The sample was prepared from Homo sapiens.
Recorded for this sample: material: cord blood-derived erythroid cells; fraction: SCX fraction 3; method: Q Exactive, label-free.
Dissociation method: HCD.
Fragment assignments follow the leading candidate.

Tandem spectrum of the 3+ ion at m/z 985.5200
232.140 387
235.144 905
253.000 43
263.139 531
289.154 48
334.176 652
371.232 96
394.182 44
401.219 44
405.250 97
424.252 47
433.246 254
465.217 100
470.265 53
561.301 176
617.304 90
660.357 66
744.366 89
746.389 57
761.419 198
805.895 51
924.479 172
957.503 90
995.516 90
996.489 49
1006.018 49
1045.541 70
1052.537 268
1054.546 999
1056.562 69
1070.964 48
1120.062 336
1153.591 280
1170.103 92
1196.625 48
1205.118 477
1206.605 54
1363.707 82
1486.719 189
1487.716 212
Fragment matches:
y2 +GR 232.140
y5 +TLD 561.301
y6 +V 660.357
y7 +T 761.419
y8 +Y 924.479
y9 +A 995.516
y10 +G 1052.537
y11 +T 1153.591
y13 +PL 1363.707
y14 2+ +Q 746.389
y18 2+ 957.503
y19 2+ +P 1006.018
y20 2+ +P 1054.546
y21 2+ +M 1120.062
y23 2+ +AV 1205.118
y20-H2O 2+ 1045.541
YV-CO internal 235.144
YV internal 263.139
YVA internal 334.176
VAVM internal 401.219
YVAV internal 433.246
PPHIGD internal 617.304
ID: [+42.0106]-LKYVAVMPPHIGDQPLTGAYTVTLDGR, 0.98
Formula: C134H212N34O39S
Error: +0.3 ppm
Explained intensity: 81%
Stretches of unproven order: L1-V4, A5-V6, H10-D13, P15-L16, T23-D25, G26-R27